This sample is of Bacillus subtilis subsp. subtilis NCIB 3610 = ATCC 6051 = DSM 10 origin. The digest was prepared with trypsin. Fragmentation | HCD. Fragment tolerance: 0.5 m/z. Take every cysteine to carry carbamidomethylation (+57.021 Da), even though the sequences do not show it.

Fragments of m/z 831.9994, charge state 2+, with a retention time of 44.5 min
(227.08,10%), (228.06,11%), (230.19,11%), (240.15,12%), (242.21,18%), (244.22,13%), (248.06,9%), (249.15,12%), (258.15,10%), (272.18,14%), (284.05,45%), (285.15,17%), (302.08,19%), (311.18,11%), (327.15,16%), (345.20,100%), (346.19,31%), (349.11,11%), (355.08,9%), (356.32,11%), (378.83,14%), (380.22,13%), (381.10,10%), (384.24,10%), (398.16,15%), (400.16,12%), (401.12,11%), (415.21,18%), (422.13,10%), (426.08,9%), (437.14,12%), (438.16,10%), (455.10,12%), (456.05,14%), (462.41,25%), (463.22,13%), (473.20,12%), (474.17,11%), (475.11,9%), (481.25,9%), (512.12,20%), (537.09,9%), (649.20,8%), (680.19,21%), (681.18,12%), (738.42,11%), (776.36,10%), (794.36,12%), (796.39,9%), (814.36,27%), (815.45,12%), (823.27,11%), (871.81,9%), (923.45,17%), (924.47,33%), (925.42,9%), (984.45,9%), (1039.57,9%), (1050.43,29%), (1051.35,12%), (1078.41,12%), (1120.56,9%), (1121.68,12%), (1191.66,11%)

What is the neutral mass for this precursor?
1661.984 Da. Working: subtract the proton mass 1.00728 from the m/z, then multiply by 2.

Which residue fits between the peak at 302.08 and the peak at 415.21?
Subtraction gives 113.13, which matches the residue mass of leucine or isoleucine (L/I) (113.08).

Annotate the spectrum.
  248.06 y(2)
  284.05 b(3)-H2O
  302.08 b(3)
  327.15 y(3)-H2O
  345.20 y(3)
  378.83 y(7)++
  415.21 b(4)
  473.20 y(4)
  680.19 b(6)
  681.18 b(6) isotope
  738.42 y(7)-H2O or y(13)++
  776.36 b(7)-NH3
  823.27 precursor-H2O++
  1120.56 y(10)

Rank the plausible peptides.
STLLQHLNGLLKPTK - 0.99

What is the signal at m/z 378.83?
It is y(7)++ at m/z 378.83: the last 7 residues (GLLKPTK), charge 2+.

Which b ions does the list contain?
b3, b4 and b6.